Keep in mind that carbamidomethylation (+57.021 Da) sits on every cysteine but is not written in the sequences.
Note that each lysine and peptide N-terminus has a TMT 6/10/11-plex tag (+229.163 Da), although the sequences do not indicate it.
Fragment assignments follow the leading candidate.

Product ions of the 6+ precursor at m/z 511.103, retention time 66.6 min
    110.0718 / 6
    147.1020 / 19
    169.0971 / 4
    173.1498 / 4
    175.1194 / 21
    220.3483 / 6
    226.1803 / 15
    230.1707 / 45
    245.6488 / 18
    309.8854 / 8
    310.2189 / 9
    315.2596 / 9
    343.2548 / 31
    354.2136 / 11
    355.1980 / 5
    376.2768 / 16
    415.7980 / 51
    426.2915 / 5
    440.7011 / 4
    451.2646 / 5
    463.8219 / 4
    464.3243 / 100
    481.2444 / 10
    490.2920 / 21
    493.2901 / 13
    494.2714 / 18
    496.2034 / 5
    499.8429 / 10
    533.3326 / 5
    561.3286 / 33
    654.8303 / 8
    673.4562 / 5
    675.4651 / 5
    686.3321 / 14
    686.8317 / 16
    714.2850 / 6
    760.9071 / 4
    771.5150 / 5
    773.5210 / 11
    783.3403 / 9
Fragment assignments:
376.2768,y1 +K
415.7980,y3(2+) +PK
464.3243,y4(2+) +P
309.8854,y4(3+)
499.8429,y5(2+) +A
343.2548,b1 +I
490.2920,b2 +M[Oxidation]
561.3286,b3 +A
426.2915,b2-CH4SO
686.3321,b10-H3PO4(2+)
315.2596,a1
533.3326,a3
169.0971,internal AP
496.2034,internal PPEGD
230.1707,intact tag
686.8317,b10-H3PO4(2+) M+1
Best match: IM[Oxidation]APPERDM[Oxidation]S[Phospho]PPEGDVAPPKK, probability 90%
Formula: C122[13C]12H221N29[15N]3O42PS2
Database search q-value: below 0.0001
From protein: Capping protein inhibiting regulator of actin like (Cracdl, E9Q3M9)
Order not fixed by the main ion series: P4-V16, P19-K20

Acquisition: The sample was taken from Mus musculus. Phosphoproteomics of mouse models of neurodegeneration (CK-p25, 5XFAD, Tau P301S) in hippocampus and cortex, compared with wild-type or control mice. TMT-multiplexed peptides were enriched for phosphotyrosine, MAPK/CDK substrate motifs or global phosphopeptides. Conditions of this sample: method: TMT labelled, phosphopeptide enrichment, LC-MS/MS. Digestion enzyme: trypsin. Fragmentation by HCD.